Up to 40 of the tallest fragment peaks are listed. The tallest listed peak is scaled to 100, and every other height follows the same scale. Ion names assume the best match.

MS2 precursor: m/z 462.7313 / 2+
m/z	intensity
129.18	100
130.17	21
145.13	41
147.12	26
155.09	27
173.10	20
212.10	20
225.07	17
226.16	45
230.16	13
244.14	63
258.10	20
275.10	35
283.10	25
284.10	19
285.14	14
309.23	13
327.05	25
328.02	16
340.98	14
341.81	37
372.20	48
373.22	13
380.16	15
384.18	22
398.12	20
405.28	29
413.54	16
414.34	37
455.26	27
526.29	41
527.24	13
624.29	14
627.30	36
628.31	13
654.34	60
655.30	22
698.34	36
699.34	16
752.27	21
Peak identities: {"y1 +K": 147.12, "y2 +K": 275.10, "y5 +AT[Phospho]P": 624.29, "y7 +GA": 752.27, "b2 +AT": 173.10, "b3 +G": 230.16, "y5-H3PO4": 526.29, "y7-H3PO4": 654.34, "b2-H2O": 155.09, "b3-H2O": 212.10, "b4-H2O": 283.10, "a2": 145.13, "y3 or b5": 372.20, "y4-H3PO4 or b6-H3PO4": 455.26, "y5-H3PO4 M+1": 527.24, "y7-H3PO4 M+1": 655.30}
Possible identities: {"ATGAAT[Phospho]PKK": "95%"}
Modified residues: phosphorylation on T6; Precursor neutral mass: 923.448 Da

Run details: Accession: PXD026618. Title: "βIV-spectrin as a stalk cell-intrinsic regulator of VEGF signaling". Organism(s): Mus musculus. Conditions of this sample: material: endothelial cells; extract: phosphopeptide enrichment, Fe-NTA. These spectra were measured on Orbitrap Fusion Lumos. Fragment masses are of low resolution, good to about 0.5 m/z.